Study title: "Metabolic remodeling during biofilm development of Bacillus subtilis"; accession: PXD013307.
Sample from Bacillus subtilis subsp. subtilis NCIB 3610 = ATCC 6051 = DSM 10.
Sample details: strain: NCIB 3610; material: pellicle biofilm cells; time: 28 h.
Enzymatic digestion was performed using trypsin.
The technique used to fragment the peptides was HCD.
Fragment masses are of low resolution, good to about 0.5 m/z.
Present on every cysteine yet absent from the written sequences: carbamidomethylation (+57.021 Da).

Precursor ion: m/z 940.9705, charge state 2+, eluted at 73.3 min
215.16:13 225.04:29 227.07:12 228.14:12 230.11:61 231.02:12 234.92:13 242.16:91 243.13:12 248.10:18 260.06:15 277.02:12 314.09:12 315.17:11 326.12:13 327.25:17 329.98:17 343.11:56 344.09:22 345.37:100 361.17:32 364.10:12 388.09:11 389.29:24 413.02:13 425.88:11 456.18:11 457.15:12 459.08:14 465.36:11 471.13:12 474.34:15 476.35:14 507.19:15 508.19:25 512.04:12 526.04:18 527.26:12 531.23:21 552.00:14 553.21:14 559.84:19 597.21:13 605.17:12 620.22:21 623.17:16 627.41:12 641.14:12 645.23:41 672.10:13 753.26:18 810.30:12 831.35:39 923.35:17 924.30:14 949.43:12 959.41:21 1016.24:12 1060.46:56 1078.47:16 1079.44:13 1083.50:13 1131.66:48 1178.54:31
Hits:
- DNLLTFVEDDVIQMTK (prob. 0.99)
Elemental formula: C82H133N19O29S
Error: +1.4 ppm
Bond coverage: 8 of 15
From protein: Transcriptional regulatory protein LevR (levR, P23914)
Location: 463-478
Organism: Bacillus subtilis
Neutral mass: 1879.926 Da
Labelled peaks: 230.11 -> b(2), 248.10 -> y(2), 326.12 -> b(3)-NH3, 343.11 -> b(3), 361.17 -> y(3)-H2O, 456.18 -> b(4), 507.19 -> y(4), 620.22 -> y(5), 949.43 -> y(8), 1078.47 -> y(9), 1079.44 -> y(9) iso1